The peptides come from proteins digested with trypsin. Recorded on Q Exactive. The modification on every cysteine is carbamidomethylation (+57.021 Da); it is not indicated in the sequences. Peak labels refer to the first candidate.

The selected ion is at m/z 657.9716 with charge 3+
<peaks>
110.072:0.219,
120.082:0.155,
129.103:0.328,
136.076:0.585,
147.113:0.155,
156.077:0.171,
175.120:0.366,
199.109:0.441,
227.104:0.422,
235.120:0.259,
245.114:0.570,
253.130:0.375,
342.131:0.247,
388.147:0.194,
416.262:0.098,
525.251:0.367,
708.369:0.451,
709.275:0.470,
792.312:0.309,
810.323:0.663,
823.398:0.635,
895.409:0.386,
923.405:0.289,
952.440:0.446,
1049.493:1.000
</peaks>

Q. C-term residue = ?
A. R (arginine).

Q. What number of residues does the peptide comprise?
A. 15 residues.

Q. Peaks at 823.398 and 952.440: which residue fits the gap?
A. The gap comes to 129.042. The residue that fits is glutamate (E), residue mass 129.043.

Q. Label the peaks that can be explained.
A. {"y1": 175.120, "y3": 416.262, "y5": 708.369, "y6": 823.398, "y7": 952.440, "y8": 1049.493, "y8^2": 525.251, "b5": 709.275, "b6": 810.323, "b7": 923.405, "b6-H2O": 792.312, "a7": 895.409, "PE-CO internal": 199.109, "PE internal": 227.104, "PED internal": 342.131, "immonium Y": 136.076}

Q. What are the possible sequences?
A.
#1 YRCNDTIPEDYEIQR | 0.99